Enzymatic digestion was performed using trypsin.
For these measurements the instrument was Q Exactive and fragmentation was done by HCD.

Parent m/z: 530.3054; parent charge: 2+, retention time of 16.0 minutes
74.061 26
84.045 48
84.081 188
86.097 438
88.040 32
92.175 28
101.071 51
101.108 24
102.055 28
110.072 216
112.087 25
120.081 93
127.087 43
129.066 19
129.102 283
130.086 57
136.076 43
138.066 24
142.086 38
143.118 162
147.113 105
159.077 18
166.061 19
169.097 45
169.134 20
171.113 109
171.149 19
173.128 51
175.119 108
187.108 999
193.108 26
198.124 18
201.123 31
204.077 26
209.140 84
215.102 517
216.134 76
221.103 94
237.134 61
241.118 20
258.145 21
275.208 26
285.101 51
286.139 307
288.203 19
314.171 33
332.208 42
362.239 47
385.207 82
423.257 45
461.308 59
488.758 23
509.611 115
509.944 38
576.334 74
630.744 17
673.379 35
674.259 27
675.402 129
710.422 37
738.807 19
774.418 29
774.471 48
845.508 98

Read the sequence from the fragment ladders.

The neutral mass of the precursor (m/z 530.3054, 2+) is 1058.596 Da.

y ions, from the C-terminus, starting at water plus a proton (19.018):
y1 147.113: +128.095 = K
y2 275.208: +128.095 = K
y3 362.239: +87.031 = S
y4 461.308: +99.069 = V
y5 576.334: +115.026 = D
y6 675.402: +99.068 = V
y7 774.471: +99.069 = V
y8 845.508: +71.037 = A
Delta (MH+ - last y): 214.10 = a gap that could be D + V

Stepping through the b ions from the N-terminus, beginning from a proton (1.007):
b2 215.102: +214.095 = a gap that could be D + V
b3 286.139: +71.037 = A
b4 385.207: +99.068 = V

Sequence with mass gaps: [gap 214.095]AVVDVSKK.

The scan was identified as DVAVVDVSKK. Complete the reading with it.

DV weighs 214.095, for the gap of 214.095.
Peptide mass: 1058.597 Da (calculated).

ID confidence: secure, 99%
Explained peaks: 84.081 is imm(K-NH3); 88.040 is a1; 101.108 is imm(K); 129.102 is y1-H2O; 130.086 is y1-NH3; 143.118 is VA-CO internal; 147.113 is y1; 171.113 is VA internal; 187.108 is a2; 198.124 is SK-H2O internal; 215.102 is b2; 216.134 is SK internal; 258.145 is a3; 275.208 is y2; 286.139 is b3; 314.171 is VVD internal; 362.239 is y3; 385.207 is b4; 423.257 is y8++; 461.308 is y4; 576.334 is y5; 675.402 is y6; 774.471 is y7; 845.508 is y8